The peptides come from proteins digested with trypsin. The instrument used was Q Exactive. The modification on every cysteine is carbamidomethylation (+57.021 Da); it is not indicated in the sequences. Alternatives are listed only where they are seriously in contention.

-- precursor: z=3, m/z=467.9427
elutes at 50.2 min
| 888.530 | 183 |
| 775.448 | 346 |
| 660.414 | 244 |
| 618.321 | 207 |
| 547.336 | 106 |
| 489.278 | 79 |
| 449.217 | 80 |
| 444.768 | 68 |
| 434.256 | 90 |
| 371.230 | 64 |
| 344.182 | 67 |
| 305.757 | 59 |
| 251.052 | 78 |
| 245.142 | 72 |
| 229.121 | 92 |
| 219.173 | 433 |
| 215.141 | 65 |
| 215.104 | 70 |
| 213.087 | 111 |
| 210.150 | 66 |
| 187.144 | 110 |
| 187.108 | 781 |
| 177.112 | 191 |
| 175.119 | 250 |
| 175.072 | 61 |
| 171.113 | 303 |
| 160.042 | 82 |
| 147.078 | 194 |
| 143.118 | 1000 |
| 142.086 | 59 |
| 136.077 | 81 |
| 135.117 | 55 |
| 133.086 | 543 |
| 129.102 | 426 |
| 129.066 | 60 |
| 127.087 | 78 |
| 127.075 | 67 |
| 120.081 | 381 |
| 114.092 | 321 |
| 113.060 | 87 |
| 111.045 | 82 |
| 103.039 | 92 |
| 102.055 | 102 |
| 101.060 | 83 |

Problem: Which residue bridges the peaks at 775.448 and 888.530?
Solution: Measured gap 113.082 versus residue mass 113.084: a match to leucine or isoleucine (L/I).

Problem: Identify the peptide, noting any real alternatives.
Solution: AVETLLDLIMKR (0.99)

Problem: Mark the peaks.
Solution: 143.118 [a2]; 775.448 [y6]; 171.113 [b2]; 175.119 [y1]; 660.414 [y5]; 888.530 [y7]; 547.336 [y4]; 102.055 [imm(E)]; 434.256 [y3]; 444.768 [y7(2+)]; 344.182 [internal-ETL]